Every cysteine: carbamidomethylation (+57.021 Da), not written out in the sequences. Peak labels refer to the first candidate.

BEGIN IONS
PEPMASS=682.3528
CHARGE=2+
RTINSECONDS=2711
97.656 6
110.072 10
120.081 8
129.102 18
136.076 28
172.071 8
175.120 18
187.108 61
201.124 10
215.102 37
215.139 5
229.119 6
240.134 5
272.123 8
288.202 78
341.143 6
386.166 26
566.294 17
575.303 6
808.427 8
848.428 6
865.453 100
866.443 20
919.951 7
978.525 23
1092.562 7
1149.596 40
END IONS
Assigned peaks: [(136.076, "imm(Y)"), (172.071, "GN internal"), (175.120, "y1"), (187.108, "a2"), (201.124, "DI-CO internal"), (215.102, "b2"), (229.119, "DI internal"), (272.123, "b3"), (288.202, "y2"), (386.166, "b4"), (566.294, "y4"), (575.303, "y9^2+"), (808.427, "y5"), (848.428, "y6-NH3"), (865.453, "y6"), (978.525, "y7"), (1092.562, "y8"), (1149.596, "y9")]
Leading candidate: DVGNIGK(gg)YDIR, firm
Modifications: a diglycine remnant of ubiquitin on K7; Precursor error: +1.4 ppm; Share of listed intensity explained: 85%; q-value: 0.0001; Order taken from the database: D1-V2, Y8-D9

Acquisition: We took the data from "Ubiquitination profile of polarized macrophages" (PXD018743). The sample was sourced from Mus musculus. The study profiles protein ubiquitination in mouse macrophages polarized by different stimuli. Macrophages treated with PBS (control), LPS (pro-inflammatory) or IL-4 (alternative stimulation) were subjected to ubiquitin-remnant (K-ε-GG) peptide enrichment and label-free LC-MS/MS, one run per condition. The sample: material: macrophages; treatment: vehicle (PBS); extract: K-ε-GG ubiquitin remnant peptide enrichment. Protein digestion was performed with trypsin. Measured on Q Exactive (HCD).